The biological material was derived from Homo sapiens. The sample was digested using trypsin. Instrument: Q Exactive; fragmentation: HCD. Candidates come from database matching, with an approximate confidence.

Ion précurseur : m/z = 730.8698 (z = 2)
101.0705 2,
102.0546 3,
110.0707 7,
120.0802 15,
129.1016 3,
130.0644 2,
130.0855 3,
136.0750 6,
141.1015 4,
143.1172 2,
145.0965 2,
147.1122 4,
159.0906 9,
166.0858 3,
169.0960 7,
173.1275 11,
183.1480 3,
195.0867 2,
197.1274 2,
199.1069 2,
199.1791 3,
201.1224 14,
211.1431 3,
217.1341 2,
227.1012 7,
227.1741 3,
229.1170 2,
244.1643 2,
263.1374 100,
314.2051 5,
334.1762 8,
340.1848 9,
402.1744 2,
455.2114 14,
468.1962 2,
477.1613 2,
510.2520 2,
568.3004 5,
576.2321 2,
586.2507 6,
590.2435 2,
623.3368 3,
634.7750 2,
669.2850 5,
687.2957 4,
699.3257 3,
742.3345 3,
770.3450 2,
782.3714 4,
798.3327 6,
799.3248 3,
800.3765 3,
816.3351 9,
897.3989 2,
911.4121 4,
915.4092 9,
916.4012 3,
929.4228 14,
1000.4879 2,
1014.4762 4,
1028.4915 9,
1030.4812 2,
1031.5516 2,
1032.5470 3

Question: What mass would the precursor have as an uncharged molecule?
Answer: It comes to 1459.725 Da, via (m/z − 1.00728) × 2.

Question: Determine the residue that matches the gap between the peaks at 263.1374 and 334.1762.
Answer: The two peaks differ by 71.0388; this matches alanine (A), residue mass 71.0371.

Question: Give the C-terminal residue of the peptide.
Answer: F, that is, phenylalanine.

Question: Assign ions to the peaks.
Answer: 102.0546: imm(E), 120.0802: imm(F), 141.1015: int AP-CO, 166.0858: y1+, 169.0960: int AP, 183.1480: a2+, 199.1069: int PE-CO, 201.1224: int LD-CO, 211.1431: b2+, 227.1012: int PE, 229.1170: int LD, 263.1374: y2+, 334.1762: y3+, 340.1848: b3+, 455.2114: int PELD, 477.1613: int DMTE, 568.3004: b5+, 586.2507: int PELDM, 687.2957: int PELDMT, 782.3714: b7-H2O+, 800.3765: b7+, 911.4121: b8-H2O+, 929.4228: b8+, 1028.4915: b9+

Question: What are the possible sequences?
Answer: IPELDMTEVVAPF
Chance of being right: 98%
Alternative assignments: none close